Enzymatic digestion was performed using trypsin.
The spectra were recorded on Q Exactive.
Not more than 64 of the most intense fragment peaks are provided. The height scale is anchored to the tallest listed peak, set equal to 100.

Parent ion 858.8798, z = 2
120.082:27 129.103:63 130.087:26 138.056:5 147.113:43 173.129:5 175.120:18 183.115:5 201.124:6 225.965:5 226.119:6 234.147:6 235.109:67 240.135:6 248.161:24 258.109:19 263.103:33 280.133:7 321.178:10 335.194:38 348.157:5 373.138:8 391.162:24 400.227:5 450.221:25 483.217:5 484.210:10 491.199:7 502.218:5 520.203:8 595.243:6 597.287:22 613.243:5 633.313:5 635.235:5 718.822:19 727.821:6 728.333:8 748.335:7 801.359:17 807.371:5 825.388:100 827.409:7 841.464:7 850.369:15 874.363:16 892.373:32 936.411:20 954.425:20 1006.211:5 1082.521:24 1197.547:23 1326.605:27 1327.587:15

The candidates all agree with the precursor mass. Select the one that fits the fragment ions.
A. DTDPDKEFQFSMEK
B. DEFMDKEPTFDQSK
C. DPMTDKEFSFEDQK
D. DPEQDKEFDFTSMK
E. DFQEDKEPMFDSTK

Option: E; peptide: DFQEDKEPMFDSTK. Matched fragment ions of the b and y series: 2 for A, 3 for B, 2 for C, 3 for D and 18 for E.

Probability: 99%
Peak identities: 120.08 F immonium, 129.10 y1-H2O+, 130.09 y1-NH3+, 147.11 y1+, 235.11 a2+, 248.16 y2+, 258.11 QE internal, 263.10 b2+, 335.19 y3+, 373.14 QED internal, 391.16 b3+, 450.22 y4+, 491.20 PMFD internal, 502.22 EDKE internal, 520.20 b4+, 597.29 y5+, 635.24 b5+, 718.82 y12-H2O++, 727.82 y12++, 728.33 y6+, 801.36 y13++, 807.37 y7-H2O+, 825.39 y7+, 850.37 parent-NH3++, 874.36 b7-H2O+, 892.37 b7+, 936.41 y8-H2O+, 954.43 y8+, 1082.52 y9+, 1197.55 y10+, 1326.61 y11+